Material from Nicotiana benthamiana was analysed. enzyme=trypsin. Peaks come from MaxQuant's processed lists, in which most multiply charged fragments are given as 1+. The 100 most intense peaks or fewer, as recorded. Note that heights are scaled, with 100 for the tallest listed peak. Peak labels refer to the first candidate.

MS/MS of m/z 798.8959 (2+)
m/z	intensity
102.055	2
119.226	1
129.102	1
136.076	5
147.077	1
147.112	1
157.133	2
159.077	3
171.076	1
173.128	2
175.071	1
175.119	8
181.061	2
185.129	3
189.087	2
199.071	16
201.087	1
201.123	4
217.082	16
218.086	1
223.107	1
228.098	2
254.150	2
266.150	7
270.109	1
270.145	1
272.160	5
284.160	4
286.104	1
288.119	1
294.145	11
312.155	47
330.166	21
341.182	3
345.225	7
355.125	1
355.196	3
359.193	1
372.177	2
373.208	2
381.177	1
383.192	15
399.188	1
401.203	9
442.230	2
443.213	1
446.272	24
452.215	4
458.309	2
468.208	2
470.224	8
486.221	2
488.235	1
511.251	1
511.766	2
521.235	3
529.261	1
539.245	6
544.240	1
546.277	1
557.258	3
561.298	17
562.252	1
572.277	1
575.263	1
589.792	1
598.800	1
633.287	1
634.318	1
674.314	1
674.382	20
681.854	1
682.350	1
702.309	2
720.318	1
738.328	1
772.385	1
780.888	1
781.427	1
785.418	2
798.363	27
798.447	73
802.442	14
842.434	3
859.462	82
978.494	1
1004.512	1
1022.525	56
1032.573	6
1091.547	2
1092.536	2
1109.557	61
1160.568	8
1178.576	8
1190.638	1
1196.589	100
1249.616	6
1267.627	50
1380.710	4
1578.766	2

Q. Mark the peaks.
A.
ion	m/z
y1	175.119
y3	345.225
y4	446.272
y5	561.298
y6	674.382
y7	802.442
y8	859.462
y9	1022.525
y9++	511.766
y10	1109.557
y11	1196.589
y11++	598.800
y12	1267.627
y12++	634.318
y13	1380.710
b2	217.082
b3	330.166
b4	401.203
b5	488.235
b6	575.263
b7	738.328
y7-NH3	785.418
y8-NH3	842.434
y9-H2O	1004.512
y10-H2O	1091.547
y10-NH3	1092.536
y10-H2O++	546.277
y11-H2O	1178.576
y11-H2O++	589.792
y12-H2O	1249.616
y13-H2O++	681.854
b2-H2O	199.071
b3-H2O	312.155
b4-H2O	383.192
b5-H2O	470.224
b6-H2O	557.258
b7-H2O	720.318
a1	102.055
a2	189.087
a4	373.208
int SS-CO	147.077
int LA-CO	157.133
int AS	159.077
int SL-CO	173.128
int SS	175.071
int LA	185.129
int SL	201.123
int SLA-H2O	254.150
int SLA	272.160
int SLAS	359.193
immonium Y	136.076
b2 isotope	218.086
y13-H2O++ isotope	682.350

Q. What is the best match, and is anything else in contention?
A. {"ESLASSYGQLDTGLR": "very high"}

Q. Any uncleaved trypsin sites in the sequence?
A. No site was missed.

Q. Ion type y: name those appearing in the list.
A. y1, y3, y4, y5, y6, y7, y8, y9, y10, y11, y12 and y13.

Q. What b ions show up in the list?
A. b2, b3, b4, b5, b6 and b7.